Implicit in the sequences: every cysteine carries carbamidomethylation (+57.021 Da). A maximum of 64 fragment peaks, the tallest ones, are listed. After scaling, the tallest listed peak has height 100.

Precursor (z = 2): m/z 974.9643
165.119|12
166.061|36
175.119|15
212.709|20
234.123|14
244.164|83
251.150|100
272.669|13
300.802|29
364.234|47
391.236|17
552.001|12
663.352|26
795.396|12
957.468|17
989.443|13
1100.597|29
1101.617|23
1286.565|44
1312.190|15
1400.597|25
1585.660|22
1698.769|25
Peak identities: y2 = 244.164, b2 = 251.150, b3 = 364.234, y3 = 391.236, b6 = 663.352, y8 = 989.443, y11 = 1286.565, y12 = 1400.597, y15 = 1698.769
Best match: IHLGQNPEACSSYTFPK
Confidence: high, 90%
Mods: only the fixed ones
Molecular formula: C86H129N23O27S
Theoretical neutral mass: 1947.9149 Da
Error: -0.4 ppm
Backbone bonds with an ion: 7 of 16
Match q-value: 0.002
Source protein: Enoyl-CoA delta isomerase 2 (Eci3, A0A0G2K277)
Residues: 234-250
Peptide ends: one end was not made by the enzyme
Residues the ladder does not order: I1-H2, G4-Q5, P7-A9, C10-T14, P16-K17

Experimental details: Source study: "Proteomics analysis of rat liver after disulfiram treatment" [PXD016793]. Biological source: Rattus norvegicus. Experimental condition: strain: Sprague-Dawley; material: liver; treatment: none (standard diet alone); dose: 0 mg/kg body weight; medium: standard diet; time: 12 weeks. Proteins were cut into peptides with trypsin. Note that the data were acquired on Q Exactive with HCD fragmentation.